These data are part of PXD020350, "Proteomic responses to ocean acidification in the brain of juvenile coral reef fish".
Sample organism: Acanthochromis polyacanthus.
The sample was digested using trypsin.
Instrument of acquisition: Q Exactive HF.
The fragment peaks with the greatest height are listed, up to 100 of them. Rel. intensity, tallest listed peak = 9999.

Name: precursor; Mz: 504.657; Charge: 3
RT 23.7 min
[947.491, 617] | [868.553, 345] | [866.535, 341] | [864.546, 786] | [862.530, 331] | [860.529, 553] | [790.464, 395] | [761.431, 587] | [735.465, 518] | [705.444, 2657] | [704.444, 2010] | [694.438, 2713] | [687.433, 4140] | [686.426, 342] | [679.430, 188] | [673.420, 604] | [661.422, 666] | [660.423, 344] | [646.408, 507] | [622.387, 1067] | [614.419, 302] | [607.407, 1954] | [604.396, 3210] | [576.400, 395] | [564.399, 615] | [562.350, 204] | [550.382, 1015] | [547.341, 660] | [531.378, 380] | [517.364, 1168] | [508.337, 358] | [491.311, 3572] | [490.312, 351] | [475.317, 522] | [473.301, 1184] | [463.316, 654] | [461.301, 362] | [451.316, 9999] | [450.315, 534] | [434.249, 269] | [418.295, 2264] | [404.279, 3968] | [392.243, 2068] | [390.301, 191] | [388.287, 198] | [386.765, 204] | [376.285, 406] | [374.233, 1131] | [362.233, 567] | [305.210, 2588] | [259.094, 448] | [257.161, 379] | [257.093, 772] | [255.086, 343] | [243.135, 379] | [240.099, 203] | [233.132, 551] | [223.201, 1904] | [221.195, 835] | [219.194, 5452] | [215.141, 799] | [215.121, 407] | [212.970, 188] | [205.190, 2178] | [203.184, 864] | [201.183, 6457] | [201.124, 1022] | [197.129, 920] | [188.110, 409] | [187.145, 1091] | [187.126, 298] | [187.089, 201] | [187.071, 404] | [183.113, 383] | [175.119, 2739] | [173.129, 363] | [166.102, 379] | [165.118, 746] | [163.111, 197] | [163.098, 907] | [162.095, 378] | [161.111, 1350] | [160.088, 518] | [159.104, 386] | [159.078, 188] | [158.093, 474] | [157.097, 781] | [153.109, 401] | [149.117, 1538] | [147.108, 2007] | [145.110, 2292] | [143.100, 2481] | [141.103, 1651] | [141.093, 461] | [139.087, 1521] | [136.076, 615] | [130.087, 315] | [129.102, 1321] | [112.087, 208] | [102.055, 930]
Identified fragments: 451.316 [y1 +K(+304.21)], 550.382 [y2 +V], 607.407 [y3 +G], 694.438 [y4 +S], 392.243 [b1 +(+304.21)-S], 491.311 [b2 +V], 604.396 [b3 +L], 705.444 [b4 +T], 473.301 [b2-H2O], 687.433 [b4-H2O], 463.316 [a2], 576.400 [a3], 305.210 [intact tag]
Suggested sequence: (+304.21)-SVLTISGVK(+304.21)
Confidence: 99%
Alternatives: nothing close
Mods: an iTRAQ 8-plex tag on the N-terminus and an iTRAQ 8-plex tag on K9
Bond coverage: 8 of 8